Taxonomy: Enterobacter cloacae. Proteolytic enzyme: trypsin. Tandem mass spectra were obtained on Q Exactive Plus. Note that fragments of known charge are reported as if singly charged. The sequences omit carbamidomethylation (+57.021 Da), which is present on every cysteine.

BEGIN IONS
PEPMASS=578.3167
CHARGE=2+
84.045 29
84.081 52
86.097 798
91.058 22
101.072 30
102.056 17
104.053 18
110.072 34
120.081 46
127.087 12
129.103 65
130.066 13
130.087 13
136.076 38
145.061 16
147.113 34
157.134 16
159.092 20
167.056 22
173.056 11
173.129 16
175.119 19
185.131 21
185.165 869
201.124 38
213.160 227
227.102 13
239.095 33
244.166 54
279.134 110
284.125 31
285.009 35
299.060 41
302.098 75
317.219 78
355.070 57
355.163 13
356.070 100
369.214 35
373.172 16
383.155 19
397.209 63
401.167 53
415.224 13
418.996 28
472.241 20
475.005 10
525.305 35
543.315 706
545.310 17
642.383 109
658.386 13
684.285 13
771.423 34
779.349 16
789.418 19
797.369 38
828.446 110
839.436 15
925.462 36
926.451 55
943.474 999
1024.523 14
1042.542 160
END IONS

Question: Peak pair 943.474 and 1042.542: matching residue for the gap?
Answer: Observed difference: 99.068. Matching residue: valine (V). Residue mass: 99.068.

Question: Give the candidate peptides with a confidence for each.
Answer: IVN[Deamidated]GEVPEGLK (0.99)

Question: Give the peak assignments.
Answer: imm. E-H2O at 84.045, imm. K-NH3 at 84.081, imm. L/I at 86.097, imm. E at 102.056, y1-H2O at 129.103, y1-NH3 at 130.087, int. N[Deamidated]G-CO at 145.061, y1 at 147.113, int. N[Deamidated]G at 173.056, a2 at 185.165, b2 at 213.160, int. PE at 227.102, int. PEG at 284.125, int. N[Deamidated]GE at 302.098, y3 at 317.219, int. PEGL at 397.209, int. VN[Deamidated]GE at 401.167, y9++ at 472.241, y5-H2O at 525.305, y5 at 543.315, y6 at 642.383, y7 at 771.423, y8 at 828.446, y9-H2O at 925.462, y9-NH3 at 926.451, y9 at 943.474, y10-H2O at 1024.523, y10 at 1042.542

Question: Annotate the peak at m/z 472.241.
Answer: For m/z 472.241, the assignment is y9++: the last 9 residues (NGEVPEGLK), charge 2+.

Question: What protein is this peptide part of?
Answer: Chaperone protein ClpB (clpB, A0A7H8UE04), residues 223 to 233; number of other genes with the same peptide: 1.